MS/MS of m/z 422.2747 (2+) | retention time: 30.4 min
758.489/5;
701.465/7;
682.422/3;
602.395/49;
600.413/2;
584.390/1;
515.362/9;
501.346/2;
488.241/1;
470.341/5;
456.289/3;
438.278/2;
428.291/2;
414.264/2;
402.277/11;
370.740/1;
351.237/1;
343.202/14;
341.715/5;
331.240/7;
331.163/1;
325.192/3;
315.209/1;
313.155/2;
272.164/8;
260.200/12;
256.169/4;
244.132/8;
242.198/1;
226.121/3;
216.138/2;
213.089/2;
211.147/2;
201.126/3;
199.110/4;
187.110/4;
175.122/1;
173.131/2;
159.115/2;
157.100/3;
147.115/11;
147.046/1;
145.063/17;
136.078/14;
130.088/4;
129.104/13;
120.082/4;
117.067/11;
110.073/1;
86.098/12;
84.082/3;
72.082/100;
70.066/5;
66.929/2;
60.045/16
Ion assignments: y1 at 147.115 | y2 at 260.200 | y4 at 501.346 | y5 at 600.413 | b2 at 145.063 | b3 at 244.132 | b4 at 343.202 | b5 at 456.289 | y1-H2O at 129.104 | y1-NH3 at 130.088 | b3-H2O at 226.121 | b4-H2O at 325.192 | b5-H2O at 438.278 | a2 at 117.067 | a3 at 216.138 | a4 at 315.209 | a5 at 428.291 | SV-CO internal at 159.115 | SV internal at 187.110 | imm S at 60.045 | imm V at 72.082 | imm K-NH3 at 84.082 | imm L/I at 86.098
Likeliest peptide: GSVVLQLK [99%]
Modifications: none | Share of listed intensity explained: 60% | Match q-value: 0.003 | Taxon: Homo sapiens | Order not shown by the fragments: G1-S2

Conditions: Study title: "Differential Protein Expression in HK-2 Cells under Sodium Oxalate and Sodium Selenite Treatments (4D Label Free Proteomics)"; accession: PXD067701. The sample was sourced from Homo sapiens. Conditions of this sample: strain: HK-2; material: cells; treatment: sodium oxalate. Protease for the digest: trypsin. Instrument used: Q Exactive. Fragmentation used: HCD.